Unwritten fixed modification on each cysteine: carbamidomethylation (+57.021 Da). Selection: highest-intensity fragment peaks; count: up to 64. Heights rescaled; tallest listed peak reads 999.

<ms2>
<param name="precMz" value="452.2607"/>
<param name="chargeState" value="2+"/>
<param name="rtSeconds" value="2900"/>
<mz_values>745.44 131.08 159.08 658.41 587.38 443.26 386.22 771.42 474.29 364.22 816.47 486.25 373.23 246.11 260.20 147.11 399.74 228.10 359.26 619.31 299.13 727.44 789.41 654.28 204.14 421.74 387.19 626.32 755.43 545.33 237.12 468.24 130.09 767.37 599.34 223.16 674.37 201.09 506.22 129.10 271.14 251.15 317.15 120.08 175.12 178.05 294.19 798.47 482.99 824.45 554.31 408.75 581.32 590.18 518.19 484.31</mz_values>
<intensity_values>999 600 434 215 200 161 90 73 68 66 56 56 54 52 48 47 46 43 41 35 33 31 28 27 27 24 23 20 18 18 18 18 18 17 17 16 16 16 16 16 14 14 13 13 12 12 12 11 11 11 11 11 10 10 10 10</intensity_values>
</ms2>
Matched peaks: y7 = 745.44 | a2 = 131.08 | b2 = 159.08 | y6 = 658.41 | y5 = 587.38 | parent-H2O 2+ = 443.26 | y4 = 474.29 | y7-H2O 2+ = 364.22 | y8 = 816.47 | y7 2+ = 373.23 | b3 = 246.11 | y2 = 260.20 | y1 = 147.11 | y8-H2O 2+ = 399.74 | b3-H2O = 228.10 | y3 = 359.26 | b4-H2O = 299.13 | y7-H2O = 727.44 | SALD internal = 387.19 | b7-H2O = 626.32 | y1-NH3 = 130.09 | y1-H2O = 129.10 | b4 = 317.15 | y5 2+ = 294.19 | y8-H2O = 798.47 | y8 2+ = 408.75
Candidate: SASALDVLK
P(correct): 99%
Chemical formula: C39H70N10O14
Theoretical neutral mass: 902.5073 Da
Precursor error: -0.5 ppm
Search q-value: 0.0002
Organism: Schizosaccharomyces pombe
Measured neutral mass: 902.507 Da

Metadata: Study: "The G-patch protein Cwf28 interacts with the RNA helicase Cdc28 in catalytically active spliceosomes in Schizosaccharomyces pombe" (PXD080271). The specimen is from Schizosaccharomyces pombe. Sample conditions: strain: h- cwf28-TAP::KanMX4; genotype: Cwf28 C-terminally TAP-tagged; material: tandem affinity purification eluate from cells; treatment: bait: Cwf28-TAP; medium: YE + 5S, 32 °C; extract: tandem affinity purification, tryptic digest. The sample was digested using trypsin. Tandem mass spectra were obtained on LTQ Orbitrap Elite by means of HCD fragmentation.